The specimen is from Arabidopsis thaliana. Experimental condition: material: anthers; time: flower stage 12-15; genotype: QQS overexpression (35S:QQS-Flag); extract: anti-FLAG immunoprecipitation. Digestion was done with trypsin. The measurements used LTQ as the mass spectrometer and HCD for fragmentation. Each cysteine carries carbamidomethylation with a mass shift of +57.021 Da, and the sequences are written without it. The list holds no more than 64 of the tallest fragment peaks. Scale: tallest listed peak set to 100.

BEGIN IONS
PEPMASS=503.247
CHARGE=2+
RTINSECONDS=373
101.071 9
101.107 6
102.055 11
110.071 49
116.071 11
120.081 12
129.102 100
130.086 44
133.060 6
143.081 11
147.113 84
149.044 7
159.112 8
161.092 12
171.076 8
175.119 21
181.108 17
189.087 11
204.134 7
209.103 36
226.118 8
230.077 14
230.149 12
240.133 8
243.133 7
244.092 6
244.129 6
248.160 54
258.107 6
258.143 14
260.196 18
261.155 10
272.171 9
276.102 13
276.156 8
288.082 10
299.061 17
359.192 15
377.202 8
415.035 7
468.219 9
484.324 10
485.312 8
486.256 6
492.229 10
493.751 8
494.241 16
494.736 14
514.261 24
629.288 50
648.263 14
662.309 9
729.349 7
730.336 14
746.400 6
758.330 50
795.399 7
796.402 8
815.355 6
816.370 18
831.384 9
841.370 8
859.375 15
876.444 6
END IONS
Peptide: REIDDETK
P(correct): 99%
PTMs: none; Molecular formula: C40H68N12O18; Cleavages seen: 4 of 7; Precursor neutral mass: 1004.479 Da; Residues whose order the peaks leave open: R1-D4
Peak labels:
  101.107 K immonium
  102.055 E immonium
  129.102 y1-H2O
  130.086 y1-NH3
  147.113 y1
  230.149 y2-H2O
  248.160 y2
  359.192 y3-H2O
  377.202 y3
  492.229 y4
  494.241 prec-H2O++
  494.736 prec-NH3++
  514.261 b4
  629.288 b5
  730.336 a6
  758.330 b6
  831.384 a7
  841.370 b7-H2O
  859.375 b7